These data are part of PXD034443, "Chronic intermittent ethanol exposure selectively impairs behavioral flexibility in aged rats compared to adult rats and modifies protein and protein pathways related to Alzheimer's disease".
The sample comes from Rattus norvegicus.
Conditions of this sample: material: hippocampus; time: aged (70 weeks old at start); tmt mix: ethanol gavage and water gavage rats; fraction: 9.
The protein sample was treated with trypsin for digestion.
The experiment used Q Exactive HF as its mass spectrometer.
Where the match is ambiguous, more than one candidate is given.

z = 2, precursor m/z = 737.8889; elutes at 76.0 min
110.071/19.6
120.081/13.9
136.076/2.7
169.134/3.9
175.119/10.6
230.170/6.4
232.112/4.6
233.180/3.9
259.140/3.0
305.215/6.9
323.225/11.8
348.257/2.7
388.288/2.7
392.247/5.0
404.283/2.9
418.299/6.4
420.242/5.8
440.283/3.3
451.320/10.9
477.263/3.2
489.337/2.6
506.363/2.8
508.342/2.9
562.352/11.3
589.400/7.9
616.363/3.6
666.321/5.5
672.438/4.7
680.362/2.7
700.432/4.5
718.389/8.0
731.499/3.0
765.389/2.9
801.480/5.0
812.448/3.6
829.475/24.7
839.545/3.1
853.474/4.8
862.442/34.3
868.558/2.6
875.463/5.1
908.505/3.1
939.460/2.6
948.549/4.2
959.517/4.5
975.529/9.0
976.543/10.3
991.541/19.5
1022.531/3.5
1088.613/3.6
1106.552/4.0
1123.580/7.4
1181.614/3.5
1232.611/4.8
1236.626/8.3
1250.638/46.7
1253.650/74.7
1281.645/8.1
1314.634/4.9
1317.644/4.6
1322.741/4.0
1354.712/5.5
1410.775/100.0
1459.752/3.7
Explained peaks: [(175.119, "y1 +R"), (908.505, "y7"), (420.242, "b1 +[TMTpro]-D"), (680.362, "b3 +M[Oxidation]I"), (939.460, "b5 +MQ"), (259.140, "y2-17"), (991.541, "y8-64"), (616.363, "b3-64"), (875.463, "b5-64"), (1022.531, "b6-64"), (392.247, "a1"), (120.081, "immonium F"), (305.215, "intact tag")]
Call: [TMTpro]-DM[Oxidation]IMQFITR (prob. 90%)
Elemental formula: C58[13C]7H108N14[15N]2O18S2
Theoretical neutral mass: 1473.7644 Da
Precursor error: -0.8 ppm
Intensity explained: 14%
Cleavages seen: 5 of 8
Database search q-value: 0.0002
Neutral mass: 1473.763 Da
Order not shown by the fragments: M4-Q5, F6-T8